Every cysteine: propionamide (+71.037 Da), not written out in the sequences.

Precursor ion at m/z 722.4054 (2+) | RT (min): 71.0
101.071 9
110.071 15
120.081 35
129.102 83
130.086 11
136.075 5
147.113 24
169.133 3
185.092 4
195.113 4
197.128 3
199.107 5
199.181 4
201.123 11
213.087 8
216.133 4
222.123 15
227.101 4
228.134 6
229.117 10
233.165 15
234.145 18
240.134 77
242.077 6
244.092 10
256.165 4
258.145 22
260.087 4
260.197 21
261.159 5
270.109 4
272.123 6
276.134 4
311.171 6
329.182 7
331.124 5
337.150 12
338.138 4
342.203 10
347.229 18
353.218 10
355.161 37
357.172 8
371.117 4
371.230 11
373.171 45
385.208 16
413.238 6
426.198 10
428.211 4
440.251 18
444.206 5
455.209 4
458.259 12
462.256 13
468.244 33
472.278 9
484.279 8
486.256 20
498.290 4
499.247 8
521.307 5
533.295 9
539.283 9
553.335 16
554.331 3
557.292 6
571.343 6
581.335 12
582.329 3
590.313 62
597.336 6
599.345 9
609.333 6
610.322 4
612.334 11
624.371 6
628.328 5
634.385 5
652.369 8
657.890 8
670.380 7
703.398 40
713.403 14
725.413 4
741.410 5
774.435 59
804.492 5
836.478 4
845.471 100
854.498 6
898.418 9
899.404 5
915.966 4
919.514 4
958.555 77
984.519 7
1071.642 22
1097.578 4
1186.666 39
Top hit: EKDILAAIGADLSK - almost certain, 99%
Calculated mass: 1442.7981 Da | Share of listed intensity explained: 67% | Bond coverage: 13 of 13 | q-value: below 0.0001 | Organism: Bos taurus | Observed mass: 1442.796 Da
Peak labels: 129.102: y1-H2O; 130.086: y1-NH3; 147.113: y1; 201.123: internal-LS; 216.133: y2-H2O; 229.117: internal-DI; 234.145: y2; 240.134: b2-H2O; 244.092: internal-GAD; 256.165: internal-LAA; 258.145: b2; 342.203: internal-DIL; 347.229: y3; 355.161: b3-H2O; 373.171: b3; 413.238: internal-DILA; 458.259: a4; 462.256: y4; 468.244: b4-H2O; 486.256: b4; 533.295: y5; 571.343: a5; 581.335: b5-H2O; 590.313: y6; 599.345: b5; 652.369: b6-H2O; 657.890: y13^2; 670.380: b6; 703.398: y7; 713.403: precursor-H2O^2; 741.410: b7; 774.435: y8; 845.471: y9; 854.498: b8; 958.555: y10; 1071.642: y11; 1097.578: b11; 1186.666: y12

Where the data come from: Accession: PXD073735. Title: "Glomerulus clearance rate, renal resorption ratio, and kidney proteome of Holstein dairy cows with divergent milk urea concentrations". This one is from Bos taurus. Sample details: strain: German Holstein; material: kidney cortex and medulla; medium: total mixed ration, 15% crude protein. Cleavage enzyme: trypsin. The mass spectrometer used for acquisition was Q Exactive HF.